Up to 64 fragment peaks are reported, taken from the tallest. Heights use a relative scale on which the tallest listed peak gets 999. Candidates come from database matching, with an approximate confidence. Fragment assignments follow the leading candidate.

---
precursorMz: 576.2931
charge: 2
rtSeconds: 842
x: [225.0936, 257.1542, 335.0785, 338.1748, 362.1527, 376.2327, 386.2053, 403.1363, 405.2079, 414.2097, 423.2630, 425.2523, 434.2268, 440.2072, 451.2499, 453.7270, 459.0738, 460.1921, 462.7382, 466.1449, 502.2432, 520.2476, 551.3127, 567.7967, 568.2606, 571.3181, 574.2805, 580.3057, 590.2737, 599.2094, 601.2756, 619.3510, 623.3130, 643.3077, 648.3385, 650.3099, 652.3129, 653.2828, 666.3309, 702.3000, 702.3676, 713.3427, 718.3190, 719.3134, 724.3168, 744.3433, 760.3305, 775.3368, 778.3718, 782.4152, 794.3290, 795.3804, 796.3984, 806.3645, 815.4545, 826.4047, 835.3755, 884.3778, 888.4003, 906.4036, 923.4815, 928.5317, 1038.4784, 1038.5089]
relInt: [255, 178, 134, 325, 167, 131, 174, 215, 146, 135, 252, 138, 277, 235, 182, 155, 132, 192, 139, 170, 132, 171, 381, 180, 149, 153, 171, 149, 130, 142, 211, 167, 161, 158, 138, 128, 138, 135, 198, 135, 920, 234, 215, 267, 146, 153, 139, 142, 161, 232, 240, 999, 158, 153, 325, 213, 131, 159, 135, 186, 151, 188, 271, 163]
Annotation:
internal TGFV	405.2079
y8-NH3++	453.7270
y5	551.3127
precursor-NH3++	567.7967
b5	601.2756
y6-H2O	648.3385
y6	666.3309
y7-NH3	778.3718
y7	795.3804
b8-H2O	888.4003
b8	906.4036
y8	923.4815
y9	1038.5089
Top candidate: LDKEDTGFVK, very strong
Mods: none | Formula: C51H82N12O18 | Theoretical neutral mass: 1150.5870 Da

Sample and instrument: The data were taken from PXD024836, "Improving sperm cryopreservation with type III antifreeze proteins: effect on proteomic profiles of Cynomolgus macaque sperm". Recorded for this sample: organism: Macaca fascicularis; material: sperm. Digested with trypsin. Acquisition instrument: timsTOF Pro.